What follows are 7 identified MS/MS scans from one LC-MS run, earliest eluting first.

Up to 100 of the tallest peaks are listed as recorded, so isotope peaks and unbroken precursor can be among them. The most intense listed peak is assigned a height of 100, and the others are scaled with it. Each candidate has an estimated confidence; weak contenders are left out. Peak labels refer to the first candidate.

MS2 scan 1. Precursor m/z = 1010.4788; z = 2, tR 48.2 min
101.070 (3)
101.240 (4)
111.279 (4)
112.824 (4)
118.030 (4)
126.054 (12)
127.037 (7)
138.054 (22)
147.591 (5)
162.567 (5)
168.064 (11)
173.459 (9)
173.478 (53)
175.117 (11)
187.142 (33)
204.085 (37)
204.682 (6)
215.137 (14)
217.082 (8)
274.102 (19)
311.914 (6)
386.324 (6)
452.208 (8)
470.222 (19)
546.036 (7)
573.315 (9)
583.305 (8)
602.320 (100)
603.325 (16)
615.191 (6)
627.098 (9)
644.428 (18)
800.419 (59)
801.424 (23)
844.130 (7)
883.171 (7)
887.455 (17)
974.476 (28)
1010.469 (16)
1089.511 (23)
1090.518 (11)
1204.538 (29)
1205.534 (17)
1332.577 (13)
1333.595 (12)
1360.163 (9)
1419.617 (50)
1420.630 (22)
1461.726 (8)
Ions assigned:
immonium Q 101.07
y1 175.12
a2 187.14
b2 215.14
int SE 217.08
int SEG 274.10
b5-H2O 470.22
b6-H2O 583.31
y6 602.32
y6 isotope 603.33
y8 800.42
y8 isotope 801.42
y9 887.46
y10 974.48
prec++ 1010.47
y11 1089.51
y11 isotope 1090.52
y12 1204.54
y12 isotope 1205.53
y13 1332.58
y14 1419.62
y14 isotope 1420.63
Proposed peptide: TISEGLSQDDSSPTPGSSVR - almost certain, 99%

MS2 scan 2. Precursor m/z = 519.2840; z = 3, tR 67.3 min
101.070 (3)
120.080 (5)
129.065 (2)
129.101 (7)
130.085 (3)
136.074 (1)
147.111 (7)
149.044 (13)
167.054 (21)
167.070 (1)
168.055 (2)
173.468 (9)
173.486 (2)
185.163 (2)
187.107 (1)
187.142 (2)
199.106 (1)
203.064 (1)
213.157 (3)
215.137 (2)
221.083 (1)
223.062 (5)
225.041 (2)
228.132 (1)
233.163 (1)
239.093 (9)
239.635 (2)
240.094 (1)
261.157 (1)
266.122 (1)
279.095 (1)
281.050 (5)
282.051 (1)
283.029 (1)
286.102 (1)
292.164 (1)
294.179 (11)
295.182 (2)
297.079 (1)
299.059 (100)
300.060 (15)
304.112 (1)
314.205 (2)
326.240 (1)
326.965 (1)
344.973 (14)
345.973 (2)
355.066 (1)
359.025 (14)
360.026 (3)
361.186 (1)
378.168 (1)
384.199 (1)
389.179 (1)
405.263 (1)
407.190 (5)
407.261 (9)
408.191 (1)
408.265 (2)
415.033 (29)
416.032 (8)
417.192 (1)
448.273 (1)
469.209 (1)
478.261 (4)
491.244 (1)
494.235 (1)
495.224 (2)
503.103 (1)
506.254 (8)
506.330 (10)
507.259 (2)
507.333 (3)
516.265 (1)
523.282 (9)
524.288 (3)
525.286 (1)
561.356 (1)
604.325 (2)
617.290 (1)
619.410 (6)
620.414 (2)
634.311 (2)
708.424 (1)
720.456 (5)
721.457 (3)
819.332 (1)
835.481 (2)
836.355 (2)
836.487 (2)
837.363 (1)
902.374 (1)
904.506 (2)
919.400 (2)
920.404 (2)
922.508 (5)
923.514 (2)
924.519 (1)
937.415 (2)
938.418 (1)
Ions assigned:
immonium Q 101.07
immonium F 120.08
y1-H2O 129.10
y1-NH3 130.09
immonium Y 136.07
y1 147.11
int SDT-H2O 286.10
b2 292.16
y2 294.18
y2 isotope 295.18
int SDT 304.11
int TLV 314.21
int LVL 326.24
b3-H2O 389.18
b3 407.19
y3 407.26
b3 isotope 408.19
y3 isotope 408.27
int SDTL 417.19
b8++ 469.21
a4 478.26
b4 506.25
y4 506.33
b4 isotope 507.26
y4 isotope 507.33
b5-NH3 617.29
y5 619.41
y5 isotope 620.41
b5 634.31
y6 720.46
y6 isotope 721.46
b7-NH3 819.33
y7 835.48
b7 836.36
y7 isotope 836.49
b7 isotope 837.36
y8-H2O 904.51
b8-H2O 919.40
b8-NH3 920.40
y8 922.51
y8 isotope 923.51
y8 2nd isotope 924.52
b8 937.42
b8 isotope 938.42
Proposed peptide: KYDVQSDTLVLFK - almost certain, 99%

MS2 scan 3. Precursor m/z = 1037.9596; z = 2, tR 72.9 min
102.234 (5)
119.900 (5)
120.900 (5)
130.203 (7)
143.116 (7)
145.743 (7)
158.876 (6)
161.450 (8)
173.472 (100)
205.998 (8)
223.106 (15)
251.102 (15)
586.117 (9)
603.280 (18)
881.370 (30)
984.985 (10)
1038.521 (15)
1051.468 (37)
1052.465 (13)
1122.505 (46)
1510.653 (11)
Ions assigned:
a2 223.11
b2 251.10
y5 603.28
y7 881.37
y9 1051.47
y9 isotope 1052.47
y10 1122.51
y13 1510.65
Proposed peptide: SYLGGSDC[Carbamidomethyl]IAGIYDEANNR - highly likely, 90%

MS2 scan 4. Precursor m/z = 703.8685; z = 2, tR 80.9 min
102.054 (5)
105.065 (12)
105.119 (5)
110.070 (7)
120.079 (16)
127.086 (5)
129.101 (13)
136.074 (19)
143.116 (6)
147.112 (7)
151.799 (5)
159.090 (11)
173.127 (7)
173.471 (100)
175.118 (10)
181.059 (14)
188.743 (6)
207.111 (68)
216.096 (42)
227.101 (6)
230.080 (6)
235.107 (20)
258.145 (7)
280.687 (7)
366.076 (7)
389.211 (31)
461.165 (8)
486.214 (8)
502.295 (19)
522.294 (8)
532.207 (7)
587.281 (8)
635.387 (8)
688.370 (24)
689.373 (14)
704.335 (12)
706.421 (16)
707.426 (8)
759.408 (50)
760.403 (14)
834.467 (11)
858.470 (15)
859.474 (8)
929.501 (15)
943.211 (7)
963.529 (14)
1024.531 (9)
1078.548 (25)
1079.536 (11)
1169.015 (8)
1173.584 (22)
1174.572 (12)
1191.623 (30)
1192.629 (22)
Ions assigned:
immonium E 102.05
immonium F 120.08
y1 175.12
b2 216.10
int QLDE 486.21
y4 522.29
y5 635.39
y6 706.42
y6 isotope 707.43
y7 834.47
y8 963.53
y9 1078.55
y10 1191.62
y10 isotope 1192.63
Proposed peptide: SQLDEQALSLFR - almost certain, 99%

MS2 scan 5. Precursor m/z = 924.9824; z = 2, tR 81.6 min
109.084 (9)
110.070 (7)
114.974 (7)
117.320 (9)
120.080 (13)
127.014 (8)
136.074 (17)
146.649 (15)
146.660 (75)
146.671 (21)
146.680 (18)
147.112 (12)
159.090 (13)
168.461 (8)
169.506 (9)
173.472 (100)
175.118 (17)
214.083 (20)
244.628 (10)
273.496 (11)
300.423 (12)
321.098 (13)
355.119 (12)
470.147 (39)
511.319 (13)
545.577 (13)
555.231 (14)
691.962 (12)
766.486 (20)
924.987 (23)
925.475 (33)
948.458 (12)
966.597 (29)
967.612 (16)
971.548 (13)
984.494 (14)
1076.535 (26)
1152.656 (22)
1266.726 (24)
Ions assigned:
y1 147.11
immonium W 159.09
b3 355.12
b4 470.15
y5 511.32
y7 766.49
y9 966.60
y10 1152.66
y11 1266.73
Proposed peptide: [Gln->pyro-Glu]-QNEDINWTVVRPPGLK - highly likely, 90%

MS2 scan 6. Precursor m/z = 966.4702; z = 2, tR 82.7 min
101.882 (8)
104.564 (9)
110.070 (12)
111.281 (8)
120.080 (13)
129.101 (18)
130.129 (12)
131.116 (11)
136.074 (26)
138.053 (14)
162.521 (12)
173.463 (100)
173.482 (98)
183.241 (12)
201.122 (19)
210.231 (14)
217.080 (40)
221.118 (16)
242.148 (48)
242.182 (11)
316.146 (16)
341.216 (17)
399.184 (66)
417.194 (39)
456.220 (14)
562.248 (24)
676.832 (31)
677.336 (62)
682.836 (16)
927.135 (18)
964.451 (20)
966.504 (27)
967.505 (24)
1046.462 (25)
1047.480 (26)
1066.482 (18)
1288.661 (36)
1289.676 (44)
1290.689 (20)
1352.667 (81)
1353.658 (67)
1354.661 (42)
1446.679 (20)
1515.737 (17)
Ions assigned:
immonium F 120.08
y1-H2O 129.10
immonium Y 136.07
b2 217.08
b3 316.15
b4-H2O 399.18
b4 417.19
b5-H2O 562.25
y12++ 676.83
y12-CH4SO 1288.66
y12-CH4SO isotope 1289.68
y12-CH4SO 2nd isotope 1290.69
y12 1352.67
y13 1515.74
Proposed peptide: TDVTYPTGFM[Oxidation]DVISIEK - highly likely, 90%

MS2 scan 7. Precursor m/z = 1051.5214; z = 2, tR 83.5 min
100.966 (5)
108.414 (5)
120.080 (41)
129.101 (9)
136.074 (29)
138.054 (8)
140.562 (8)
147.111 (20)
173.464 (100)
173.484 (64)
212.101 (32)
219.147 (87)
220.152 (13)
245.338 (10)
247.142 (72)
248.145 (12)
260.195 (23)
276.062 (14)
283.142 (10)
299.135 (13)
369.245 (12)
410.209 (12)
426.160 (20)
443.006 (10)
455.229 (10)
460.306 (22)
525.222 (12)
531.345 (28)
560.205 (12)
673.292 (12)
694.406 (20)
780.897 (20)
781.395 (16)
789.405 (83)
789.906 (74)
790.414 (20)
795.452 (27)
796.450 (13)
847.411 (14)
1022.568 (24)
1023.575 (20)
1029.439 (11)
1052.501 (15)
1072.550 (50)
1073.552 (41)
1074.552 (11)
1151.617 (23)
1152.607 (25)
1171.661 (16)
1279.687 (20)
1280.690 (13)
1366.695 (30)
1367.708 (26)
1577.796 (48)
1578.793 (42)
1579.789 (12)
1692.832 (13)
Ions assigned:
immonium F 120.08
y1-H2O 129.10
immonium Y 136.07
y1 147.11
int PN 212.10
a2 219.15
a2 isotope 220.15
b2 247.14
b2 isotope 248.15
y2 260.20
int PNS 299.14
b3 410.21
int FYD 426.16
y4 460.31
b4 525.22
y5 531.35
y6 694.41
y14-NH3++ 780.90
y14-NH3++ isotope 781.40
y14++ 789.41
y14++ isotope 789.91
y14++ 2nd isotope 790.41
y7 795.45
y7 isotope 796.45
y9 1022.57
y9 isotope 1023.58
y10 1151.62
y11 1279.69
y11 isotope 1280.69
y12 1366.70
y12 isotope 1367.71
y14 1577.80
y14 isotope 1578.79
y14 2nd isotope 1579.79
y15 1692.83
Proposed peptide: VFYDPNSQENLTYASLIK - almost certain, 99%

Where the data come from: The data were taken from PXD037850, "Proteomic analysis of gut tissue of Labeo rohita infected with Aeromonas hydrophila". The sample derives from Labeo rohita. The sample: material: intestine tissue; treatment: vehicle (PBS injection); time: 48 hours post infection. Cleaved with trypsin. Precursors were fragmented using HCD; instrument: Orbitrap Fusion.